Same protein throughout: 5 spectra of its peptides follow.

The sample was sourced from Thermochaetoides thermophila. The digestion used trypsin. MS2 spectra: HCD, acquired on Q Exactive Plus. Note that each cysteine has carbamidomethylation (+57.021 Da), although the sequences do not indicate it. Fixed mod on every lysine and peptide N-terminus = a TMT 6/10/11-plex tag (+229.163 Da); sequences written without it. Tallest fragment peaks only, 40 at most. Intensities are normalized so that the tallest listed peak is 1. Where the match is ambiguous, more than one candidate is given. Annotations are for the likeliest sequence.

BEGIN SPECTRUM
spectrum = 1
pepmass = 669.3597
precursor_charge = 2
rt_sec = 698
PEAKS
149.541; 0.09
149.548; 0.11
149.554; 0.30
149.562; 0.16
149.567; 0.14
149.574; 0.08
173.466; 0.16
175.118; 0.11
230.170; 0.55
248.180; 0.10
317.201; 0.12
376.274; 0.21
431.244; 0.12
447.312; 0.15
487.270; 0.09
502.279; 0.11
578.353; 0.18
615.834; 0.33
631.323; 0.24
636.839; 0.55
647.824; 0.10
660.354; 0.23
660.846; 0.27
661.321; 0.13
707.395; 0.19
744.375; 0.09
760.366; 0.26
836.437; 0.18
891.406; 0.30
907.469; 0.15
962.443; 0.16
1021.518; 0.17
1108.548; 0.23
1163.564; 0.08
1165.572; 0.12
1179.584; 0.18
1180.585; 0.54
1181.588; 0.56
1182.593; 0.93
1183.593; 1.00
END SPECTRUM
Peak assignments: 376.27 -> y1; 447.31 -> y2; 578.35 -> y3; 707.40 -> y4; 836.44 -> y5; 907.47 -> y6; 1021.52 -> y7; 317.20 -> b1; 431.24 -> b2; 502.28 -> b3; 631.32 -> b4; 760.37 -> b5; 891.41 -> b6; 962.44 -> b7; 660.35 -> parent-H2O++; 660.85 -> parent-NH3++; 230.17 -> whole tag
First choice: SNAEEMAK [secure]

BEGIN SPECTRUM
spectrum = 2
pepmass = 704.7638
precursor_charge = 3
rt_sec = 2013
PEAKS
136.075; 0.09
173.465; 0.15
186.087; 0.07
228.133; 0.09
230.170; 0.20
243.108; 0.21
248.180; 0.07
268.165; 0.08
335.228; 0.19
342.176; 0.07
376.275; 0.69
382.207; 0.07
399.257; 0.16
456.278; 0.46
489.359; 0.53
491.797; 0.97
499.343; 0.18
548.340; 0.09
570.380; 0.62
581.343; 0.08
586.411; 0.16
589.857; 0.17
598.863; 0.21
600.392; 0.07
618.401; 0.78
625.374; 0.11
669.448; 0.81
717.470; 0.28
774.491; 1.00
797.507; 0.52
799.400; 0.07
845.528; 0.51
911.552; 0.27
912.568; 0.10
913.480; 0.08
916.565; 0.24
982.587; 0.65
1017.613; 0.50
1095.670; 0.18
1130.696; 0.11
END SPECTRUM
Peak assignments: 376.28 -> y1; 489.36 -> y2; 618.40 -> y3; 717.47 -> y4; 774.49 -> y5; 845.53 -> y6; 916.57 -> y7; 1017.61 -> y8; 1130.70 -> y9; 499.34 -> b3; 570.38 -> b4; 669.45 -> b5; 797.51 -> b6; 911.55 -> b7; 982.59 -> b8; 1095.67 -> b9; 600.39 -> y3-H2O; 186.09 -> NA internal; 228.13 -> VQ internal; 243.11 -> QN internal; 342.18 -> VQN internal; 230.17 -> whole tag
First choice: VGIAVQNAITAAGVELK [secure]

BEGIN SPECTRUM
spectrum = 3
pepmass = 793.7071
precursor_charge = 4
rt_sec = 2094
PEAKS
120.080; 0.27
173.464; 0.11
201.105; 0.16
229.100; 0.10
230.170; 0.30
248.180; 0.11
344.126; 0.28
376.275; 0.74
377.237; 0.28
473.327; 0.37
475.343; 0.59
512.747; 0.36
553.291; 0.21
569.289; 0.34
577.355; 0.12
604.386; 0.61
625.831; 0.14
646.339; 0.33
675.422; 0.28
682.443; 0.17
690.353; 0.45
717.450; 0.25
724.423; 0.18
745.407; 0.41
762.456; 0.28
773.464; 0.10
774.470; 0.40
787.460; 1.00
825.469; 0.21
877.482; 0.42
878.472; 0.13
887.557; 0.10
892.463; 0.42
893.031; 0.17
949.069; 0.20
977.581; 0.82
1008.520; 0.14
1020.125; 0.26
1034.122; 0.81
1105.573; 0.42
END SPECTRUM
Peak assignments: 376.28 -> y1; 475.34 -> y2; 604.39 -> y3; 675.42 -> y4; 762.46 -> y5; 877.48 -> y6; 1008.52 -> y7; 1105.57 -> y8; 553.29 -> y8++; 377.24 -> b1; 646.34 -> b4; 745.41 -> b5; 787.46 -> b10++; 949.07 -> b13++; 977.58 -> b14++; 1034.12 -> b15++; 201.11 -> PM-CO internal; 229.10 -> PM internal; 344.13 -> PMD internal; 682.44 -> PNLK internal; 120.08 -> Imm-F; 230.17 -> whole tag
First choice: FPGDVFPNLKPLLGLPMDSAEVK [secure]

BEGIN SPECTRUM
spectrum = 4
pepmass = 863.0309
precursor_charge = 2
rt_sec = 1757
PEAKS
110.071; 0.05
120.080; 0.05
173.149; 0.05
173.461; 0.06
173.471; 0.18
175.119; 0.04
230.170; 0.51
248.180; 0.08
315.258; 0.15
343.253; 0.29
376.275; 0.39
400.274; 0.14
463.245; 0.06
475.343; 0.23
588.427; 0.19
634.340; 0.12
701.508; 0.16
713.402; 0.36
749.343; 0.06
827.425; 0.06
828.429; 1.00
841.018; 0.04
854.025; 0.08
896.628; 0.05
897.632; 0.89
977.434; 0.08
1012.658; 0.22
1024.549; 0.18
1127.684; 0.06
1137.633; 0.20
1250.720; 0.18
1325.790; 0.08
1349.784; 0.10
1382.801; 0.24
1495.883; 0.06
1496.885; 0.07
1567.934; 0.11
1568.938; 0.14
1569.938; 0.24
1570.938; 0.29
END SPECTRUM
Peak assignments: 376.28 -> y1; 475.34 -> y2; 588.43 -> y3; 701.51 -> y4; 897.63 -> y6; 1012.66 -> y7; 1127.68 -> y8; 1325.79 -> y10; 1382.80 -> y11; 343.25 -> b1; 400.27 -> b2; 713.40 -> b5; 828.43 -> b6; 1024.55 -> b8; 1137.63 -> b9; 1250.72 -> b10; 1349.78 -> b11; 315.26 -> a1; 854.03 -> parent-H2O++; 230.17 -> whole tag
First choice: LGPTDDPVLLVK [secure]

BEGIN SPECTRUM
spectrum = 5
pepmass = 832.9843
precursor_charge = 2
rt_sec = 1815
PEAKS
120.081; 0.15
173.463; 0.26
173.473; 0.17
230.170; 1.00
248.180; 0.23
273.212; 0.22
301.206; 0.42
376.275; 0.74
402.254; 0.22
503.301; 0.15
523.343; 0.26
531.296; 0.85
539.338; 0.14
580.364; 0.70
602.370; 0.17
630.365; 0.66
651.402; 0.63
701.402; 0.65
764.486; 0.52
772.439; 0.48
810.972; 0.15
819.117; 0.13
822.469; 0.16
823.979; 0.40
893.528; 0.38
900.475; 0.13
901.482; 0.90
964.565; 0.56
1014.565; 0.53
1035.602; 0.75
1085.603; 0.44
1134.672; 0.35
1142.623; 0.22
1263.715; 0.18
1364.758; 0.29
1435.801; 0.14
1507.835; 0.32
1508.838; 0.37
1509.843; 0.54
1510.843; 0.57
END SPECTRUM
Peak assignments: 376.28 -> y1; 523.34 -> y2; 580.36 -> y3; 651.40 -> y4; 764.49 -> y5; 893.53 -> y6; 964.57 -> y7; 1035.60 -> y8; 1134.67 -> y9; 1263.72 -> y10; 1364.76 -> y11; 301.21 -> b1; 402.25 -> b2; 531.30 -> b3; 630.37 -> b4; 701.40 -> b5; 772.44 -> b6; 901.48 -> b7; 1014.57 -> b8; 1085.60 -> b9; 1142.62 -> b10; 273.21 -> a1; 503.30 -> a3; 602.37 -> a4; 823.98 -> parent-H2O++; 120.08 -> Imm-F; 230.17 -> whole tag
First choice: ATEVAAELAGFK [secure]

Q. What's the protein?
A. Heat shock protein 70-like protein (CTHT_0015230, G0S1X9, Chaetomium thermophilum).

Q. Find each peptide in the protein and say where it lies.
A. FPGDVFPNLKPLLGLPMDSAEVK (95-117), SNAEEMAK (167-174), ATEVAAELAGFK (195-206), VGIAVQNAITAAGVELK (378-394), LGPTDDPVLLVK (921-932).

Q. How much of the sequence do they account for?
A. The peptides cover 72 of the 1037 residues, i.e. 7%.